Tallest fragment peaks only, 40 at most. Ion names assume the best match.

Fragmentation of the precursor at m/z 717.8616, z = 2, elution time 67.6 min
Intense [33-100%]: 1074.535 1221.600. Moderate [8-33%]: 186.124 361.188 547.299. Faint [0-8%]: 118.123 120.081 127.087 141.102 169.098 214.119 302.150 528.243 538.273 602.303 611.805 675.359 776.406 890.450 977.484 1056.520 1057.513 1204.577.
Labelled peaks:
ion	m/z
y4	547.299
y5 +Q	675.359
y6 +T	776.406
y7 +N	890.450
y8 +S	977.484
y9 +P	1074.535
y10 +F	1221.600
b2 +NV	214.119
b3 +F	361.188
y9-H2O	1056.520
y9-NH3	1057.513
y10-NH3	1204.577
y10-H2O++	602.303
b5-NH3	528.243
a2	186.124
F immonium	120.081
First choice: NVFPSNTQPFQR [confident, 99%]
Mods: none; Theoretical neutral mass: 1433.7052 Da; Precursor mass error: +2.4 ppm; Share of listed intensity explained: 95%; Organism: Homo sapiens; Observed mass: 1433.709 Da; Residues whose order the peaks leave open: N1-V2, P9-R12

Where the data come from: The sample derives from Homo sapiens. Conditions of this sample: material: primary tumor tissue (colon); clinical group: colorectal adenocarcinoma; extract: HLA class I peptides (W6/32 immunoprecipitation). Enzyme field: none; sample not digested. Analysis was carried out on Orbitrap Ascend.